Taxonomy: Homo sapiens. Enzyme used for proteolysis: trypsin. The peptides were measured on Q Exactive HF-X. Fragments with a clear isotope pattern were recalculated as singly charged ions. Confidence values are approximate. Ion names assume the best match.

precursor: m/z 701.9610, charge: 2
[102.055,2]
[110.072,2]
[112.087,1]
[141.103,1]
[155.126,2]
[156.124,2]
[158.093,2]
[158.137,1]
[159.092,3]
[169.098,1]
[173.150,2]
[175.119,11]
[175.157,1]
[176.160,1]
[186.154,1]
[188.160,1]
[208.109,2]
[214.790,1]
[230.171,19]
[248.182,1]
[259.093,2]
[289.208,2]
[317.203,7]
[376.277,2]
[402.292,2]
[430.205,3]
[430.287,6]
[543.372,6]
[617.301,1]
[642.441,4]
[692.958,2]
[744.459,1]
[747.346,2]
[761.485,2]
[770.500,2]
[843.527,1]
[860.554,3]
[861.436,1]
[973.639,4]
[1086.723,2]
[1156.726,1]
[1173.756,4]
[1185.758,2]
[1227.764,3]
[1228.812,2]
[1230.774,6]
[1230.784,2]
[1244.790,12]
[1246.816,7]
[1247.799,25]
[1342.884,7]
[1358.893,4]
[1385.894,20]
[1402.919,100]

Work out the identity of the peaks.
y1 = 175.12 | y4 = 761.49 | y5 = 860.55 | y6 = 973.64 | y7 = 1086.72 | b1 = 317.20 | b2 = 430.29 | b3 = 543.37 | b4 = 642.44 | b5 = 770.50 | b7 = 1228.81 | y1-NH3 = 158.09 | y4-NH3 = 744.46 | y5-NH3 = 843.53 | a1 = 289.21 | a2 = 402.29 | parent-H2O²⁺ = 692.96 | parent = 1402.92 | immonium R-NH3 = 112.09 | intact tag = 230.17

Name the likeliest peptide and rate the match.
[TMT6plex]-SLLVQTK[TMT6plex]R, 0.99

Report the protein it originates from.
Large ribosomal subunit protein uL3 (RPL3, P39023), residues 350 to 357.

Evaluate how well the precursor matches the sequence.
The theoretical m/z is 701.9609, which gives an error of +0.1 ppm.